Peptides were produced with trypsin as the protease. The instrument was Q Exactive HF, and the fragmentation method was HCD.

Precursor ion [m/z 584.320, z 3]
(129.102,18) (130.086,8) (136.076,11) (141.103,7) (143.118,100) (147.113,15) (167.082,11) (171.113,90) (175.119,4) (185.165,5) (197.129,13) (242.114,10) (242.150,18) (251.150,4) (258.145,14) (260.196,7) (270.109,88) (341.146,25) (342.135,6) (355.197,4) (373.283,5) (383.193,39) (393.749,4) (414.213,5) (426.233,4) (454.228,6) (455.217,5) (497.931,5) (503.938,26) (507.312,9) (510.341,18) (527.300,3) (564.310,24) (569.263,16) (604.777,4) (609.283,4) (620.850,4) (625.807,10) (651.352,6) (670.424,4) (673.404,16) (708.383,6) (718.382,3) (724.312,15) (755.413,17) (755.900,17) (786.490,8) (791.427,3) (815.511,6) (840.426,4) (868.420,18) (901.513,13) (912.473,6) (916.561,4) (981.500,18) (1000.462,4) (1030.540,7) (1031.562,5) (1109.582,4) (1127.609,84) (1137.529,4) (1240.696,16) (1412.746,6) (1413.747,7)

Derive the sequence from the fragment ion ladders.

The precursor is at m/z 584.320, its charge is 3+, and its neutral mass is 1749.938 Da.

y series, reading in from the C-terminus, initial value water plus a proton (19.018):
y1 147.113: +128.095 = K
y2 260.196: +113.083 = L/I
y3 373.283: +113.087 = L/I
y4 510.341: +137.058 = H
y5 673.404: +163.063 = Y
y6 786.490: +113.086 = L/I
y7 901.513: +115.023 = D
y9 1127.609: +226.096 = possibly E + P
y10 1240.696: +113.087 = L/I
y11 1412.746: +172.050 = D(+57.02)
Taking the last y ion from MH+ leaves 338.20 = an open gap

b series, read from the N-terminus, starting from a proton (1.007):
b2 171.113: +170.106 = possibly A + V, or G + L/I
b3 242.150: +71.037 = A

The complement of y 1412.746 lies 97.06 from b 242.150: P

Together the steps give <gap 170.106>APD[Carbamidomethyl]L<gap 226.096>DLYHLLK, with each open stretch written as its mass. L is written for L/I.

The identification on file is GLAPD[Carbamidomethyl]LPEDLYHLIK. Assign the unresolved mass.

170.106 = GL (calculated 170.106)
226.096 = PE (calculated 226.095)
Peptide mass: 1749.930 Da (calculated).

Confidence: 90%
Peak annotations: 147.113 [y(1) +K], 260.196 [y(2) +I], 373.283 [y(3) +L], 510.341 [y(4) +H], 673.404 [y(5) +Y], 786.490 [y(6) +L], 393.749 [y(6) 2+], 901.513 [y(7) +D], 1127.609 [y(9) +PE], 564.310 [y(9) 2+], 1240.696 [y(10) +L], 620.850 [y(10) 2+], 1412.746 [y(11) +D[Carbamidomethyl]], 503.938 [y(12) 3+ +P], 171.113 [b(2) +GL], 242.150 [b(3) +A], 129.102 [y(1)-H2O], 130.086 [y(1)-NH3], 143.118 [a(2)], 242.114 [int. PD[Carbamidomethyl]-CO], 251.150 [int. HL], 270.109 [int. PD[Carbamidomethyl]], 341.146 [int. APD[Carbamidomethyl]], 383.193 [int. PD[Carbamidomethyl]L], 414.213 [int. LYH], 454.228 [int. LAPD[Carbamidomethyl]], 455.217 [int. LPED], 527.300 [int. LYHL], 724.312 [int. PD[Carbamidomethyl]LPED], 136.076 [immonium Y], 1413.747 [y(11) iso1]